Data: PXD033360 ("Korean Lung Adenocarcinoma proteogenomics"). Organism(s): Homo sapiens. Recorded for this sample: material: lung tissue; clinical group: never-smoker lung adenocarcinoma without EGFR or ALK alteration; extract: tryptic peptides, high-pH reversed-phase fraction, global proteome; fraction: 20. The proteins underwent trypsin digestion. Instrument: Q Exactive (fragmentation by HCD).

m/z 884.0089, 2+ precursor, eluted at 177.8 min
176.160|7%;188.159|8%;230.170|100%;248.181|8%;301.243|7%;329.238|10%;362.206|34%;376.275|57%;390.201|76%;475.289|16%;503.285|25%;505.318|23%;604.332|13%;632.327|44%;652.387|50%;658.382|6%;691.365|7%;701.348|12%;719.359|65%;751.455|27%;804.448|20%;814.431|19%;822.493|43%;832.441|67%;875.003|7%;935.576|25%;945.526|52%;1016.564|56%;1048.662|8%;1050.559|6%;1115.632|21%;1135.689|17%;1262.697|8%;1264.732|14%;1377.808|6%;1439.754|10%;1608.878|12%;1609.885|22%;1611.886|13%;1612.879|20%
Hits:
1. (tmt)-C(cam)IESLIAVFQ(deam)K(tmt) (very strong)
Modifications: a TMT 6/10/11-plex tag on the N-terminus, carbamidomethylation on C1, deamidation on Q10 and a TMT 6/10/11-plex tag on K11 | Backbone bonds with an ion: 10 of 10 | Source protein: Protein S100-A11 (S100A11, P31949) | Organism: Homo sapiens | Observed mass: 1766.003 Da | Residues the ladder does not order: none
Fragment annotation:
  230.17 tag ion
  390.20 b1
  832.44 b5
  719.36 b4
  376.28 y1
  1016.56 b7
  945.53 b6
  652.39 y3
  632.33 b3
  822.49 y5
  362.21 a1
  751.46 y4
  935.58 y6
  503.29 b2
  505.32 y2
  1115.63 b8
  804.45 a5
  814.43 b5-H2O
  1135.69 y8
  475.29 a2
  1264.73 y9
  604.33 a3
  701.35 b4-H2O
  1048.66 y7
  1262.70 b9
  875.00 prec-H2O 2+
  691.37 a4
  1377.81 y10